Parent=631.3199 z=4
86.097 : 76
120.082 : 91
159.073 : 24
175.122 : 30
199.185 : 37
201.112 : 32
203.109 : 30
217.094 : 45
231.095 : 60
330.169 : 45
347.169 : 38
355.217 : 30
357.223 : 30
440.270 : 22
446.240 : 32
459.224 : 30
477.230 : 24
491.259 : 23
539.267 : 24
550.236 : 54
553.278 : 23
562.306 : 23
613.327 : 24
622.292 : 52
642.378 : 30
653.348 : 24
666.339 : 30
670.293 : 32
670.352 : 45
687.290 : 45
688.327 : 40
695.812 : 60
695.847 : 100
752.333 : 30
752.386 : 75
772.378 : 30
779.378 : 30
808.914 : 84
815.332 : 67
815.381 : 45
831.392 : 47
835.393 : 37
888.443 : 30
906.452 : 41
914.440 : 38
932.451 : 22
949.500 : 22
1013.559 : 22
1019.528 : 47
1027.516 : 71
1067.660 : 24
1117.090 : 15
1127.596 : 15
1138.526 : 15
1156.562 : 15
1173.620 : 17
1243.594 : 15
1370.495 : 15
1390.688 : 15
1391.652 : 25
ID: TEVSLSAFALLFSELVQHC[+57.0215]QSR
Confidence: 99%
Formula: C111H176N30O35S; Monoisotopic mass: 2521.2635 Da; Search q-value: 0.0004; Protein match: Trafficking protein particle complex subunit 5 (TRAPPC5, Q8IUR0); Residues: 22-43; Measured neutral mass: 2521.250 Da
Ion assignments: y(1) = 175.122; y(4) = 550.236; y(5) = 687.290; y(7) = 914.440; y(8) = 1027.516; y(9) = 1156.562; y(10) = 1243.594; y(10)^2+ = 622.292; y(12)^2+ = 752.386; y(13)^2+ = 808.914; b(2) = 231.095; b(3) = 330.169; b(9) = 906.452; b(10) = 1019.528; y(9)-H2O = 1138.526; b(7)-H2O = 670.352; b(9)-H2O = 888.443; imm L/I = 86.097; imm F = 120.082

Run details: Source species: Homo sapiens. Tryptic digest of 4 µg cell lysate injected directly on a 2 m, 100 µm i.d. monolithic silica C18 capillary column; 8 h gradient at 500 nL/min; TripleTOF 5600; UniProt search, 1% FDR. Digestion of the proteins employed trypsin. Which instrument? TripleTOF 5600.